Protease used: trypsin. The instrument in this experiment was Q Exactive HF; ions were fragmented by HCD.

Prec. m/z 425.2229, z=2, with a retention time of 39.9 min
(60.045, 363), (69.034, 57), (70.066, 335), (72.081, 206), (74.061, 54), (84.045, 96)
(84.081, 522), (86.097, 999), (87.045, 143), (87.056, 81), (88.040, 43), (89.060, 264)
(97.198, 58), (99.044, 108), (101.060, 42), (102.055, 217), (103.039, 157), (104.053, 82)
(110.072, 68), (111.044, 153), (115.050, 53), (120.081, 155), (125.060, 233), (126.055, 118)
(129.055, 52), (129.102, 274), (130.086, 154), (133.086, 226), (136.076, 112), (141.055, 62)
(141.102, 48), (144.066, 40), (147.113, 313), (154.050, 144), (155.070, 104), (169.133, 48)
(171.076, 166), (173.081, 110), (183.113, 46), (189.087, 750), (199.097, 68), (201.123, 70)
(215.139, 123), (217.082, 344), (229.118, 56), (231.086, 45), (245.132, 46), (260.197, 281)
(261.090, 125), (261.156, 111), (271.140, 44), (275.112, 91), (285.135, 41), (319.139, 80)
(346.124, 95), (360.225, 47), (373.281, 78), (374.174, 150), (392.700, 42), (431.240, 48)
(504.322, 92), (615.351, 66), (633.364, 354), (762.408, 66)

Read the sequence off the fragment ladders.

For precursor m/z 425.2229 and charge 2+: neutral mass 848.431 Da.

The y ions, taken from the C-terminus, build up from water plus a proton (19.018):
y1 147.113: +128.095 = K
y2 260.197: +113.084 = L/I
y3 373.281: +113.084 = L/I
y4 504.322: +131.041 = M
y5 633.364: +129.042 = E
y6 762.408: +129.044 = E
Beyond the last y ion, up to the whole peptide (MH+): 87.03 = S

From the N-terminus, the b series, with one proton (1.007) as its origin:
b2 217.082: +216.075 = a gap, perhaps D + T, or E + S
b3 346.124: +129.042 = E

With a calculated mass of 848.431 Da, SEEMIIK is the matched peptide. The masses do not tell L from I, so that choice is not read from the ladders.

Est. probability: 99%
Ion assignments:
60.045  a1
84.045  E-H2O immonium
84.081  K-NH3 immonium
86.097  L/I immonium
102.055  E immonium
104.053  M immonium
129.102  y1-H2O
130.086  y1-NH3
147.113  y1
189.087  a2
217.082  b2
245.132  int MI
260.197  y2
261.090  int EM
346.124  b3
373.281  y3
374.174  int EMI
504.322  y4
615.351  y5-H2O
633.364  y5
762.408  y6